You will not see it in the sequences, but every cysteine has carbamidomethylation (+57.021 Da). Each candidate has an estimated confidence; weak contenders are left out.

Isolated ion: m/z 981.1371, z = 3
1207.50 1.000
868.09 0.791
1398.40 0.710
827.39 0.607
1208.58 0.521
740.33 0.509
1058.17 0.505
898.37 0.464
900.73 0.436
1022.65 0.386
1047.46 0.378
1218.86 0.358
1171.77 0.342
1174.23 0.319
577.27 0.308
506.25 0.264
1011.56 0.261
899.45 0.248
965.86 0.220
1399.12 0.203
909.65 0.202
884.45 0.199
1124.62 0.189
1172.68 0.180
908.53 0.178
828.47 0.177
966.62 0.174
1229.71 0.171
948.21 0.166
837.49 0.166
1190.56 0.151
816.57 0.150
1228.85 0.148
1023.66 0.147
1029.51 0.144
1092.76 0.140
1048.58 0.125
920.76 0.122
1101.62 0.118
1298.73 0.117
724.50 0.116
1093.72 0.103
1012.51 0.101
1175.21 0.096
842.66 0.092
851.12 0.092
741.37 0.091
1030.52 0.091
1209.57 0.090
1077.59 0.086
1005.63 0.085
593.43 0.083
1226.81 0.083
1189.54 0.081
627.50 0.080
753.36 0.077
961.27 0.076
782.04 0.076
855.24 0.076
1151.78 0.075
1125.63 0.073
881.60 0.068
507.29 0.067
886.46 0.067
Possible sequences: {"EGILNDEIYCPPETSVLLASYACQAK": "good"}
Backbone bonds with an ion: 13 of 25
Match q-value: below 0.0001
Neutral mass: 2940.389 Da
Fragment annotation: 506.25 y(4), 577.27 y(5), 740.33 y(6), 827.39 y(7), 898.37 y(8), 1011.56 y(9), 1124.62 y(10), 868.09 y(16)^2, 948.21 y(17)^2, 884.45 b(8), 1047.46 b(9), 1207.50 b(10), 816.57 b(14)^2, 909.65 b(16)^2, 965.86 b(17)^2, 1022.65 b(18)^2, 1058.17 b(19)^2, 1101.62 b(20)^2, 1218.86 b(22)^2, 1298.73 b(23)^2, 1398.40 b(25)^2, 753.36 b(7)-H2O, 1189.54 b(10)-H2O, 851.12 b(15)-H2O^2, 1092.76 b(20)-H2O^2, 1174.23 b(21)-H2O^2, 1029.51 y(18)^2 or b(9)-H2O, 507.29 y(4) isotope, 741.37 y(6) isotope, 828.47 y(7) isotope, 899.45 y(8) isotope, 1012.51 y(9) isotope, 1048.58 b(9) isotope, 1125.63 y(10) isotope, 1208.58 b(10) isotope

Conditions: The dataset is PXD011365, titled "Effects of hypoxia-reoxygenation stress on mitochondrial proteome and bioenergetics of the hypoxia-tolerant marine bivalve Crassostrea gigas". This one is from Magallana gigas. Experimental condition: material: gill mitochondria; extract: phosphoprotein-enriched mitochondrial proteins. Cleavage enzyme: trypsin. Peptide fragmentation: CID. Expect fragment mass errors of up to 0.5 m/z.